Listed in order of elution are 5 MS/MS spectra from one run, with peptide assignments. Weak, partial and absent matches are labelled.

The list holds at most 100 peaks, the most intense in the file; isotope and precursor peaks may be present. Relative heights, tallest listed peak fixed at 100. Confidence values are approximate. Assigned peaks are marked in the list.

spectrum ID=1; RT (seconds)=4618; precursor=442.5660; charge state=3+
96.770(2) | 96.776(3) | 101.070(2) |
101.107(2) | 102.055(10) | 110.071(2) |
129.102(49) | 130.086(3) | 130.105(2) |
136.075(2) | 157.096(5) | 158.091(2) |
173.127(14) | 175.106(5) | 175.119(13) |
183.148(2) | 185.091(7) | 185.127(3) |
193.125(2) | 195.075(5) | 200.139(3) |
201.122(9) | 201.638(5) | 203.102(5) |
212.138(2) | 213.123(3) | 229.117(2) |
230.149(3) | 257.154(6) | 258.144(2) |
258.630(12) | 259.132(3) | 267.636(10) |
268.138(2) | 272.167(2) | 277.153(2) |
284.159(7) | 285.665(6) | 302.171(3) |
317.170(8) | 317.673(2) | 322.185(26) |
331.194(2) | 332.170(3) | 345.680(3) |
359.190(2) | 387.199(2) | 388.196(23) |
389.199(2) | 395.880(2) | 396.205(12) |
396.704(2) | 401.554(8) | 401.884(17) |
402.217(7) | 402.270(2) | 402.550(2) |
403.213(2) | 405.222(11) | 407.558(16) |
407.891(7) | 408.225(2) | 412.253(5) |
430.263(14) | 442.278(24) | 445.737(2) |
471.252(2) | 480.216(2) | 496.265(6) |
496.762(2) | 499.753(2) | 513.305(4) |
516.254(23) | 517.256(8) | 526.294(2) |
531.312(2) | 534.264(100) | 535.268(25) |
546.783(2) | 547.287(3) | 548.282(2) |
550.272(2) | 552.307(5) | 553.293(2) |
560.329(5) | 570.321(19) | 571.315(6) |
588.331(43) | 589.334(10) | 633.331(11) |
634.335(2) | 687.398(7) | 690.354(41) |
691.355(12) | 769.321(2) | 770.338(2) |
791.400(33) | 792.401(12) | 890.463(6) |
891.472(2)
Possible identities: not identified

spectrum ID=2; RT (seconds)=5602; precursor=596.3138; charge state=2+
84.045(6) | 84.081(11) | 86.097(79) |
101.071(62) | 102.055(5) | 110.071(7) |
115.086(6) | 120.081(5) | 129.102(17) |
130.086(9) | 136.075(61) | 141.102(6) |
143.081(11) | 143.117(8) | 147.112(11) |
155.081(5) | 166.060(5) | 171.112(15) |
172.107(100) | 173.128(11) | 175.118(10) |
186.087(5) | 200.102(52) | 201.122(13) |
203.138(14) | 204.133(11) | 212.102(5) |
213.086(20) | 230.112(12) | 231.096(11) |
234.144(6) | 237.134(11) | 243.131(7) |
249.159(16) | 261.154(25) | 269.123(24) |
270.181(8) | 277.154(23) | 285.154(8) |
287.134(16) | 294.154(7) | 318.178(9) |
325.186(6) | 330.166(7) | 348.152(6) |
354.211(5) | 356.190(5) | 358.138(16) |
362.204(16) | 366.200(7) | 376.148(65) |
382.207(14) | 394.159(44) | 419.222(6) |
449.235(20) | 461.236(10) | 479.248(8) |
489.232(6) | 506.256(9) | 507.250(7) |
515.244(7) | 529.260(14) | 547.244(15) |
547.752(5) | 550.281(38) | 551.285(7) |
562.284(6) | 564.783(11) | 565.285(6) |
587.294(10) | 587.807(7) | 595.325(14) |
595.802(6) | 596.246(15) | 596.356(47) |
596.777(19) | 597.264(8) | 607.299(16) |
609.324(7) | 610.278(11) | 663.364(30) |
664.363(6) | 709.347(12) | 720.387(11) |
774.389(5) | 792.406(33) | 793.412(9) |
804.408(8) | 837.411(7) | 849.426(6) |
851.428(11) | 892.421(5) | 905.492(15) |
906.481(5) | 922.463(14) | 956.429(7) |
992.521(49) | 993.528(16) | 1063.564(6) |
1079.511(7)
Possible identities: unknown

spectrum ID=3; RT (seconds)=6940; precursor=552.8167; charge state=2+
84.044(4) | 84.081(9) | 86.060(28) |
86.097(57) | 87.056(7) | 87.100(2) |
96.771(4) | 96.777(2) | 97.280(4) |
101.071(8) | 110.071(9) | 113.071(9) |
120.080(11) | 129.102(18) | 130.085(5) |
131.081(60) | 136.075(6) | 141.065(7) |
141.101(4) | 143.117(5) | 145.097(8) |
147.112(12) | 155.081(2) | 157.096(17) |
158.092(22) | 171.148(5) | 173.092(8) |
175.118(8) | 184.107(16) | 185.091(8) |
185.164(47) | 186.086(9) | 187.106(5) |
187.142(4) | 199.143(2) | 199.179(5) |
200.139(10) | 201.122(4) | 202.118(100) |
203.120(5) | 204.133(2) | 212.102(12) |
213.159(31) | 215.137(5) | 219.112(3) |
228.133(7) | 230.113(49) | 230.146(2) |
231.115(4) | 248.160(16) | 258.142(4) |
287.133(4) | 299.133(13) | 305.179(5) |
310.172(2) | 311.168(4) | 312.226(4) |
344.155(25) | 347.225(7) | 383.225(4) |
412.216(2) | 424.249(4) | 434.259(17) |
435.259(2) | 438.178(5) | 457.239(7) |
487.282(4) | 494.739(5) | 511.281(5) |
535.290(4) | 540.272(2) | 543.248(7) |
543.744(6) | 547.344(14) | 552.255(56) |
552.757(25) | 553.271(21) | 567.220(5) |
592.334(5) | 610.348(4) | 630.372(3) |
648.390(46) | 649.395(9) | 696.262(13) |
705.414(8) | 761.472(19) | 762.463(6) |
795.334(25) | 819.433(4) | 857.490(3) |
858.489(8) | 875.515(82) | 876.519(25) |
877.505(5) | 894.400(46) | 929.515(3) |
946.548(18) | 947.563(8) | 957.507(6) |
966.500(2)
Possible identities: no reliable match

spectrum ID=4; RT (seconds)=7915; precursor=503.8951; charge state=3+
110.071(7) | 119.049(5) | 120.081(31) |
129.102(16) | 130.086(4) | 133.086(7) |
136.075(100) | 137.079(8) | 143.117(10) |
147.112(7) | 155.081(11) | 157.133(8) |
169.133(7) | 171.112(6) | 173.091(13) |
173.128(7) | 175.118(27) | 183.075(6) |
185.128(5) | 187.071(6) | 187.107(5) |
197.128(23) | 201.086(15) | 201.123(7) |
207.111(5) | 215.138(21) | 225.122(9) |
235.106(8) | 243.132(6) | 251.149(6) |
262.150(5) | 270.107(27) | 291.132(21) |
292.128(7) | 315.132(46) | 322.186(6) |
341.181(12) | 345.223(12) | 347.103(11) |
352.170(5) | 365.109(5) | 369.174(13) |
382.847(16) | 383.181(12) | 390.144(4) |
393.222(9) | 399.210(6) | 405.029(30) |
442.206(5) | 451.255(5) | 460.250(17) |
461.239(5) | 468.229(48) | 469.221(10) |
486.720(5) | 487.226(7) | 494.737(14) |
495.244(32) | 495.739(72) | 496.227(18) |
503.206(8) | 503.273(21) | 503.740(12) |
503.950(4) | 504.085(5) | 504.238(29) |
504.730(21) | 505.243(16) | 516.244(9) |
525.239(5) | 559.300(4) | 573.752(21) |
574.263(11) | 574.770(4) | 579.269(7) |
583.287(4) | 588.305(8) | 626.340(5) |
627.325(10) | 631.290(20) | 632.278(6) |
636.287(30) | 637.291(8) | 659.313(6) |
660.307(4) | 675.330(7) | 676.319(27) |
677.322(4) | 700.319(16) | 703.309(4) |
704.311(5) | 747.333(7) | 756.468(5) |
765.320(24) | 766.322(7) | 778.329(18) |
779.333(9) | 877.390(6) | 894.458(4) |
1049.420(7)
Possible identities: unidentified

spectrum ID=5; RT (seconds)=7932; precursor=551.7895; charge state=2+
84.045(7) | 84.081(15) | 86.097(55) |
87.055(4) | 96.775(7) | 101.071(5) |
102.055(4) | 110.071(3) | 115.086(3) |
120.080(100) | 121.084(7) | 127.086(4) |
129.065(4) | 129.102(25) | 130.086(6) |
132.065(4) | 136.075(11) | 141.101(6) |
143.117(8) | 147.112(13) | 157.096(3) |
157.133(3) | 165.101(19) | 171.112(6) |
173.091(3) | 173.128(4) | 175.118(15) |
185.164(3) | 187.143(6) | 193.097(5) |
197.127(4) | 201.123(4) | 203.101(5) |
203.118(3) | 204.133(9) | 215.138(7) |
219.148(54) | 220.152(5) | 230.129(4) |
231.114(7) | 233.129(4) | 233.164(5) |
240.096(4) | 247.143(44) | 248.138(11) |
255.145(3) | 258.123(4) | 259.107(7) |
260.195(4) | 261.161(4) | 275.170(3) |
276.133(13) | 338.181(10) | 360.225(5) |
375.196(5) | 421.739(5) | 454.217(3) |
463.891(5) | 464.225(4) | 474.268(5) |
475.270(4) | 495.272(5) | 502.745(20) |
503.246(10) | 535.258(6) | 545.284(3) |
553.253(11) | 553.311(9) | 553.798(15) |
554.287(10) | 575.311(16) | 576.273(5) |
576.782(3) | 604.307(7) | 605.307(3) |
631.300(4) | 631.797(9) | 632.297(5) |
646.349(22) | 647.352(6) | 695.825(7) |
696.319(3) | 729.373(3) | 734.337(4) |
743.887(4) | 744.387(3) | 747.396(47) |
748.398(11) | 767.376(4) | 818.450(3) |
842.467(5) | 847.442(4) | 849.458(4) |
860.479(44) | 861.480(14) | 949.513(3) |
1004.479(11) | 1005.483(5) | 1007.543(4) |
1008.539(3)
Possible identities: unknown

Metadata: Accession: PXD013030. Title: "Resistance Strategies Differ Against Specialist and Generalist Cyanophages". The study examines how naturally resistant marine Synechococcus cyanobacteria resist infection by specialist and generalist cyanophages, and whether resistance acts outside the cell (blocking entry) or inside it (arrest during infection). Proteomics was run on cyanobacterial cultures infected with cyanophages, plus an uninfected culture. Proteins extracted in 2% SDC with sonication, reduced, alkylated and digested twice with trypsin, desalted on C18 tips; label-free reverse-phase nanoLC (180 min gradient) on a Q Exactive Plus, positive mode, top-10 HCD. Recorded for this sample: organism: Synechococcus; treatment: cyanophage infection. Protein cleavage by trypsin. Dissociation method: HCD.